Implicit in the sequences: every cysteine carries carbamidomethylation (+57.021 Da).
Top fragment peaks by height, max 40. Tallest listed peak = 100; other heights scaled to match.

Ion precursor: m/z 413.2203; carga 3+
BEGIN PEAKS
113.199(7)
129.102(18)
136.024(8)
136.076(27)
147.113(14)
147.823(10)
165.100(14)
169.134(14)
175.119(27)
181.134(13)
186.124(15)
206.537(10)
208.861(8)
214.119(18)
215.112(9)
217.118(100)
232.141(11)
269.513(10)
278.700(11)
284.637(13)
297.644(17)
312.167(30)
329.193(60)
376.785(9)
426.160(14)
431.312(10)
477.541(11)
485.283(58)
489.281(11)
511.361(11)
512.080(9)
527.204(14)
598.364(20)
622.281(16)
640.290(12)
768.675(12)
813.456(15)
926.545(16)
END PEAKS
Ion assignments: {"y1+": 175.119, "y2+": 232.141, "y3+": 329.193, "y3++": 165.100, "y5+": 485.283, "y6+": 598.364, "b3+": 426.160, "b4+": 527.204, "b5+": 640.290, "y2-NH3+": 215.112, "y3-NH3+": 312.167, "b5-H2O+": 622.281}
Assignment: CQHTIIGVPGR
Confidence: 0.99
Molecular formula: C52H88N18O15S; Observed mass: 1236.639 Da

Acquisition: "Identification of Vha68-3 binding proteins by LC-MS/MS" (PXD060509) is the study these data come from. Organism: Drosophila melanogaster. HA-tag immunoprecipitation from transfected S2 cells; SDS-PAGE, in-gel trypsin digestion, StageTip desalting; Easy-nLC 1200 C18 nanoLC, Orbitrap Fusion Lumos DDA with HCD; label-free quantification. Conditions of this sample: strain: S2 cell line; material: cells; extract: anti-HA immunoprecipitate, in-gel digest. Enzyme used for proteolysis: trypsin. Instrument used: Orbitrap Fusion Lumos. Fragment peaks have been charge-reduced to 1+ wherever their charge could be determined.